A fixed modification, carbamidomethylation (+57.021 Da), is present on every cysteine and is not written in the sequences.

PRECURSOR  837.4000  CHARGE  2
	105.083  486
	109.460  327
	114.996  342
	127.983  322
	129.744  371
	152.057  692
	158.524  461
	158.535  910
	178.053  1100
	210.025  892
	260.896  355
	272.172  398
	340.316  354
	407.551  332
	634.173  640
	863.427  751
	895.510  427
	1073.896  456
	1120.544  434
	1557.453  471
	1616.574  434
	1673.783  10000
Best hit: [-17.0265]-QAEKNWADYEALPR (tentative)
Precursor neutral mass: 1672.785 Da
Explained peaks: 272.172 y2; 863.427 y7; 1120.544 y9; 1673.783 precursor

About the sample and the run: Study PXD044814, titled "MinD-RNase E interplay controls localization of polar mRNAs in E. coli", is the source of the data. Sample origin: Escherichia coli. The sample: strain: chi1488 (minicell-producing); material: minicells (cell poles); extract: anti-GFP pull-down of MS2-GFP-bound RNA, on-bead tryptic digest. The proteins were cleaved with trypsin. Spectra were acquired on Q Exactive Plus. The software merged each recognised isotope cluster into one peak at charge 1.